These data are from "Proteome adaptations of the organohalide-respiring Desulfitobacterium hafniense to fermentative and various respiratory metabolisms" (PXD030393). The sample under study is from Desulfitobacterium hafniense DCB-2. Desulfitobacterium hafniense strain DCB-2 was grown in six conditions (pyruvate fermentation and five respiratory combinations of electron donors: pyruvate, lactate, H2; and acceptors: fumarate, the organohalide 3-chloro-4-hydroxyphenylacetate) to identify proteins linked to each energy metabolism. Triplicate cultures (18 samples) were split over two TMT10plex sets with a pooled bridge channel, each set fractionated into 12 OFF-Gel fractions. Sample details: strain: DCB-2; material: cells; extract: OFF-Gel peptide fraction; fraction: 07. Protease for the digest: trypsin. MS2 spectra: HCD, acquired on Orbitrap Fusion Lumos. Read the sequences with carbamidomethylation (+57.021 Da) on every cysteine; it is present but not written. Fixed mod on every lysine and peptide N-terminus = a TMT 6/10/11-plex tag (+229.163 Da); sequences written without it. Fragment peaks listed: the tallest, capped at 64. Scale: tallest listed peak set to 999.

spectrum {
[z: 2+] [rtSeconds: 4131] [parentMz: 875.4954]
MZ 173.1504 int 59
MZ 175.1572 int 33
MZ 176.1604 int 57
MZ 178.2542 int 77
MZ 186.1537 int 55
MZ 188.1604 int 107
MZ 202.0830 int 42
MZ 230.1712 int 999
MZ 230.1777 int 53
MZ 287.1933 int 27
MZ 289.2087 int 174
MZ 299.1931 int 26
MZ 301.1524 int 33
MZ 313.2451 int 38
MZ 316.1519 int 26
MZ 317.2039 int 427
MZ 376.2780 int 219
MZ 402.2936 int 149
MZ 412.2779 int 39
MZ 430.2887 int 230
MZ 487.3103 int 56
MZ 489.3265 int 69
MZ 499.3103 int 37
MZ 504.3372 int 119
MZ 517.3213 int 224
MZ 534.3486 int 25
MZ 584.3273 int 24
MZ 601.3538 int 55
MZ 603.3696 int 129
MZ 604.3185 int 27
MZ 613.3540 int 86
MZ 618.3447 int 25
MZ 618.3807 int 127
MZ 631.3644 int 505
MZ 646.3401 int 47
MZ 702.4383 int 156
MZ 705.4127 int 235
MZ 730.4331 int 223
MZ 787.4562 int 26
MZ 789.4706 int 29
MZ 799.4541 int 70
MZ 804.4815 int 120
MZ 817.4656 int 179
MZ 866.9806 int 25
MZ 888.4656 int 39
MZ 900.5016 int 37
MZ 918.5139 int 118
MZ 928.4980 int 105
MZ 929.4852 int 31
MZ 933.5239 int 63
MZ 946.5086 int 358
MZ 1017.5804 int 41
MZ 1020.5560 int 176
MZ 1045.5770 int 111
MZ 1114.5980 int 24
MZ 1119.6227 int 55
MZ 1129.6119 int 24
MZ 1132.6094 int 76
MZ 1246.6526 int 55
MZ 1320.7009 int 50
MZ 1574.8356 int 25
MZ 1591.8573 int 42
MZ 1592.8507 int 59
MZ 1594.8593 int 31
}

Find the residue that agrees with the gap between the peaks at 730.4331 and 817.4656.
A gap of 87.0325 fits serine (S), residue mass 87.0320.

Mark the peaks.
- whole tag, 230.1712
- b_4, 631.3644
- b_1, 317.2039
- b_7, 946.5086
- y_4, 705.4127
- b_2, 430.2887
- b_3, 517.3213
- b_5, 730.4331
- y_1, 376.2780
- b_6, 817.4656
- y_7, 1020.5560
- a_1, 289.2087
- a_5, 702.4383
- a_2, 402.2936
- a_4, 603.3696
- y_3, 618.3807
- y_5, 804.4815
- y_2, 504.3372
- a_7, 918.5139
- b_8, 1045.5770
- b_7-H2O, 928.4980
- b_4-H2O, 613.3540
- b_9, 1132.6094
- b_6-H2O, 799.4541
- a_3, 489.3265
- y_6, 933.5239
- y_2-NH3, 487.3103
- y_8, 1119.6227
- y_3-NH3, 601.3538
- b_10, 1246.6526
- y_10, 1320.7009
- int SN, 202.0830
- a_8, 1017.5804
- b_2-H2O, 412.2779
- b_3-H2O, 499.3103
- int SNV, 301.1524
- b_7-NH3, 929.4852
- a_6, 789.4706
- y_5-NH3, 787.4562
- int VSE, 316.1519
- prec-NH3++, 866.9806
- b_9-H2O, 1114.5980

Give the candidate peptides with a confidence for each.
{"SLSNVSEVSNQK": "confident"}